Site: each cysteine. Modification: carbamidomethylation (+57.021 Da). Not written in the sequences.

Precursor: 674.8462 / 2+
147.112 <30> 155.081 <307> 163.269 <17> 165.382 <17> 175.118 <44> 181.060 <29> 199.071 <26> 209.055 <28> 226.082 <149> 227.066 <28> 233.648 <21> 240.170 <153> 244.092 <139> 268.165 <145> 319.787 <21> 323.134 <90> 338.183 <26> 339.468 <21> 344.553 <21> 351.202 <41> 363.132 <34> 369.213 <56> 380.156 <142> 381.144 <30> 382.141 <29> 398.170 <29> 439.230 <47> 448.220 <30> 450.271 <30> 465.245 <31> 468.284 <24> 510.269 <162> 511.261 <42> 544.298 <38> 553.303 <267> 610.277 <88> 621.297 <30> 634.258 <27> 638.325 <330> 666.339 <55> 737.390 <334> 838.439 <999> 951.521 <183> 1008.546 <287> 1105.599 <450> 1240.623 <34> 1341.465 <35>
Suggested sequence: ENPGITVQATYR (confident)
Modifications: none; Chemical formula: C58H93N17O20; Error: -0.3 ppm; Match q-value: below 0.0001; From protein: Maltose/maltodextrin transport permease-like protein (B9G79_12605, A0A1Z3NA65); Location: 47-58; Observed mass: 1347.678 Da; Order not shown by the fragments: E1-N2
Ions assigned:
147.112 <30> [?] 155.081 <307> [internal PG] 163.269 <17> [?] 165.382 <17> [?] 175.118 <44> [y1] 181.060 <29> [?] 199.071 <26> [?] 209.055 <28> [?] 226.082 <149> [b2-H2O] 227.066 <28> [b2-NH3] 233.648 <21> [?] 240.170 <153> [?] 244.092 <139> [b2] 268.165 <145> [internal PGI] 319.787 <21> [?] 323.134 <90> [b3-H2O] 338.183 <26> [y2] 339.468 <21> [?] 344.553 <21> [?] 351.202 <41> [?] 363.132 <34> [?] 369.213 <56> [internal PGIT] 380.156 <142> [b4-H2O] 381.144 <30> [b4-NH3] 382.141 <29> [?] 398.170 <29> [b4] 439.230 <47> [y3] 448.220 <30> [?] 450.271 <30> [?] 465.245 <31> [?] 468.284 <24> [internal PGITV] 510.269 <162> [y4] 511.261 <42> [?] 544.298 <38> [y10-H2O^2+] 553.303 <267> [y10^2+] 610.277 <88> [?] 621.297 <30> [y5-NH3] 634.258 <27> [?] 638.325 <330> [y5] 666.339 <55> [parent-NH3^2+] 737.390 <334> [y6] 838.439 <999> [y7] 951.521 <183> [y8] 1008.546 <287> [y9] 1105.599 <450> [y10] 1240.623 <34> [?] 1341.465 <35> [?]

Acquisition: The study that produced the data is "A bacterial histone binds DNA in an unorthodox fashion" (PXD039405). Proteolytic enzyme: trypsin. Ion dissociation was performed by HCD.